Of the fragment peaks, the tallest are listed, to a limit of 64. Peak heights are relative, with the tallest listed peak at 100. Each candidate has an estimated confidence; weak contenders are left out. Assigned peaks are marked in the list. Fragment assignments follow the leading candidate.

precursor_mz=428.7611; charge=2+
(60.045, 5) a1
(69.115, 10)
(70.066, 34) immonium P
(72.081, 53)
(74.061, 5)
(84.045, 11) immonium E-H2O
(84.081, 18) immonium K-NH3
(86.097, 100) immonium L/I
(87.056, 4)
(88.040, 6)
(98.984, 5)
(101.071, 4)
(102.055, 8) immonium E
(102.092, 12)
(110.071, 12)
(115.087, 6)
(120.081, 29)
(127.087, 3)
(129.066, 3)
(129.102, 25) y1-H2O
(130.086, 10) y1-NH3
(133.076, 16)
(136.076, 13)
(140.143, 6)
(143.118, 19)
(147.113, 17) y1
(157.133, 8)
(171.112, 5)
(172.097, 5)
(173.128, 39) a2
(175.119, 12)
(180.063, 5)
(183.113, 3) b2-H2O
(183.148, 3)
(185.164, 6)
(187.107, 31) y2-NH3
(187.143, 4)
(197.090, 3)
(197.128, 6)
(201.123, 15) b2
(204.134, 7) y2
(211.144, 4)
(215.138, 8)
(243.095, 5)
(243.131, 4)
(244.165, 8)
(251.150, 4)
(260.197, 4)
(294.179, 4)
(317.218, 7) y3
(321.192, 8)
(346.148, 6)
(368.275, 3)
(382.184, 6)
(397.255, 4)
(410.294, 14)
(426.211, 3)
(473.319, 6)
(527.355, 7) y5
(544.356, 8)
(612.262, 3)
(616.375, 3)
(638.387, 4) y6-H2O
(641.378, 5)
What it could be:
- SIEPILGK: 70%
- SLPELGLK: 25%
The fragments do not clearly separate these candidates.

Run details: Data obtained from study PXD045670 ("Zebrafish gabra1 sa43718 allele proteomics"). This one is from Danio rerio. Sample details: material: whole brain homogenate. The enzyme used for digestion was trypsin. MS instrument: Q Exactive.